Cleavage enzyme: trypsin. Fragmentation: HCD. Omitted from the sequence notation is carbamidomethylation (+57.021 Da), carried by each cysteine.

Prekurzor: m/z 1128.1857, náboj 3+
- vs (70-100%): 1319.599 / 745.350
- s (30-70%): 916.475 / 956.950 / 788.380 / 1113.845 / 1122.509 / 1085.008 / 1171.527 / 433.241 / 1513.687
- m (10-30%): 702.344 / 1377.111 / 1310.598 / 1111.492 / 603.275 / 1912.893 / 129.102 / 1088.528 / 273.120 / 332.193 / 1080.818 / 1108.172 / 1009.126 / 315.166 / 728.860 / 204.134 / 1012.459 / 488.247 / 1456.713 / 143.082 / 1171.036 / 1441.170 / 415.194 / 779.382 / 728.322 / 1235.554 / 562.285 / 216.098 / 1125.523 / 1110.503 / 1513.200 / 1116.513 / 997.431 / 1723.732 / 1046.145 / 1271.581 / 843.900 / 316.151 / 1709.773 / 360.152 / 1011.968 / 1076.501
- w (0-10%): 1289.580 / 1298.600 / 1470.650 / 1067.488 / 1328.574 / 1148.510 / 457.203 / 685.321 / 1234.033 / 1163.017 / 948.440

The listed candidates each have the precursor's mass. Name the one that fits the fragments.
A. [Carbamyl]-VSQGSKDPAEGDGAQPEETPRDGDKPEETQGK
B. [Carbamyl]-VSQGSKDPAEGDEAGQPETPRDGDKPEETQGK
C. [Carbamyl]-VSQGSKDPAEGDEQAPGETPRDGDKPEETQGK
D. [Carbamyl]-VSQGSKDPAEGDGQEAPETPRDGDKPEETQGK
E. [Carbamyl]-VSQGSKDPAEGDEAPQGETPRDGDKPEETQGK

A - [Carbamyl]-VSQGSKDPAEGDGAQPEETPRDGDKPEETQGK.

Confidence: very high, 99%
Peak annotations: y1-H2O 129.102 | b1 143.082 | y2 204.134 | internal-SQ 216.098 | internal-SQG 273.120 | y3-NH3 315.166 | y3 332.193 | internal-SQGS 360.152 | b4 415.194 | y4 433.241 | y5 562.285 | b7-NH3 728.322 | y13(2+) 728.860 | b7 745.350 | y14(2+) 779.382 | y7 788.380 | y15(2+) 843.900 | y8 916.475 | y17-NH3(2+) 948.440 | y17(2+) 956.950 | y29(3+) 1009.126 | y18-H2O(2+) 1011.968 | y20-NH3(2+) 1076.501 | y31(3+) 1080.818 | y20(2+) 1085.008 | y10 1088.528 | precursor-NH3(3+) 1122.509 | y22(2+) 1171.036 | b24(2+) 1234.033 | y23(2+) 1235.554 | b25-NH3(2+) 1289.580 | y25-H2O(2+) 1310.598 | y25(2+) 1319.599 | y26(2+) 1377.111 | y27(2+) 1441.170 | y13 1456.713 | b15 1470.650 | y29(2+) 1513.200 | y17 1912.893